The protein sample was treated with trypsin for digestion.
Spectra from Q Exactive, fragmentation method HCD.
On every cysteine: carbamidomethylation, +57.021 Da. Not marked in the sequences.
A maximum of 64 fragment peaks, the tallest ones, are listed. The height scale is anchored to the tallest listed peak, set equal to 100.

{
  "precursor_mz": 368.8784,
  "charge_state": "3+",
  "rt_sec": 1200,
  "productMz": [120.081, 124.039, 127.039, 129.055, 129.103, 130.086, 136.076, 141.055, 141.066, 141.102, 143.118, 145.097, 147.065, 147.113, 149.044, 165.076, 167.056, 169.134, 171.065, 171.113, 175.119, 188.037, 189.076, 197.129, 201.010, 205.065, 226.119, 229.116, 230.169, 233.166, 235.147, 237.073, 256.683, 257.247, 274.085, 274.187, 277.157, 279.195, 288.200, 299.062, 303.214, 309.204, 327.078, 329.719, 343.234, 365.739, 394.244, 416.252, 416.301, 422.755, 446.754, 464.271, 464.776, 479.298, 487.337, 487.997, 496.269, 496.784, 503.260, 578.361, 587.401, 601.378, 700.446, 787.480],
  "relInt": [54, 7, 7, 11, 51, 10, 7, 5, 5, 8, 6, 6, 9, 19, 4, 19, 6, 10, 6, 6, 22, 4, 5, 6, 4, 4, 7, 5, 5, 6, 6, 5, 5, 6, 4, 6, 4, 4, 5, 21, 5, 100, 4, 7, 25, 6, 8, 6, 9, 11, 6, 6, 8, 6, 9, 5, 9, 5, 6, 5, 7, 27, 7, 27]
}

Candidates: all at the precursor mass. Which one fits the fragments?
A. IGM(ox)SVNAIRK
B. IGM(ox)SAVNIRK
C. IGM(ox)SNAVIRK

A. Series b and y, matched ions: 10 for A, 8 for B and 8 for C.

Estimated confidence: confident, 99%
Peak identities: 129.103 = y1-H2O; 601.378 = y5; 787.480 = y7; 147.113 = y1; 130.086 = y1-NH3; 496.269 = y9(2+); 416.301 = y3; 487.337 = y4; 394.244 = y7(2+); 700.446 = y6; 464.271 = y9-CH4SO(2+); 171.113 = b2; 143.118 = a2; 303.214 = y2